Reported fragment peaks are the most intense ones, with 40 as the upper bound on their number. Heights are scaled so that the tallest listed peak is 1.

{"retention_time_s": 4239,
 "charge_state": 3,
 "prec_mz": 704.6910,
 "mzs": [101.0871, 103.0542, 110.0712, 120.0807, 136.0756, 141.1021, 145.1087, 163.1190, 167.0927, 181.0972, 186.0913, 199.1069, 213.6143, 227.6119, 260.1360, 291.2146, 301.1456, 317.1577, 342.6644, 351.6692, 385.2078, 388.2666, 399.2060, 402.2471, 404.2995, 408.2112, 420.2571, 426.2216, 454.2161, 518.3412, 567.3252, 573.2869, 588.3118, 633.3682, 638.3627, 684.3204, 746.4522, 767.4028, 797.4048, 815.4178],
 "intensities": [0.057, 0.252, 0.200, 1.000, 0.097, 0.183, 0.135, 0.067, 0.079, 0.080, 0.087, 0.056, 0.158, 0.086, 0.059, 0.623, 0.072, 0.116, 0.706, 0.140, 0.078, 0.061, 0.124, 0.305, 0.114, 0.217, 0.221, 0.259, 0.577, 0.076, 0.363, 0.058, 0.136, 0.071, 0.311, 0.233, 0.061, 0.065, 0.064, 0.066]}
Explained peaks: [(110.0712, "immonium H"), (120.0807, "immonium F"), (145.1087, "tag ion"), (181.0972, "internal PT-H2O"), (199.1069, "internal PT"), (227.6119, "b3 2+"), (260.1360, "b1"), (291.2146, "y1"), (301.1456, "b4 2+"), (317.1577, "b2"), (342.6644, "b5-H2O 2+"), (351.6692, "b5 2+"), (399.2060, "b6-H2O 2+"), (402.2471, "y2-H2O"), (408.2112, "b6 2+"), (420.2571, "y2"), (426.2216, "a3"), (454.2161, "b3"), (567.3252, "y3"), (638.3627, "y4"), (684.3204, "b5-H2O"), (767.4028, "y5"), (797.4048, "b6-H2O"), (815.4178, "b6")]
Top candidate: (itraq4)-DGHFTLFAPTNEAFEK(itraq4)
How sure: confident, 99%
PTMs: an iTRAQ 4-plex tag on the N-terminus and an iTRAQ 4-plex tag on K16
Calculated mass: 2111.0567 Da
Precursor mass error: -2.6 ppm
Bond coverage: 11 of 15
Precursor neutral mass: 2111.051 Da
Order taken from the database: F7-N11

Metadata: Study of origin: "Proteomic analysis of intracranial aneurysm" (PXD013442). The material is from Homo sapiens. Experimental condition: material: brain vessel tissue; groups in itraq mix: control and three intracranial aneurysm subgroups (pooled). Proteolytic enzyme: trypsin. The instrument in this experiment was LTQ Orbitrap; ions were fragmented by HCD.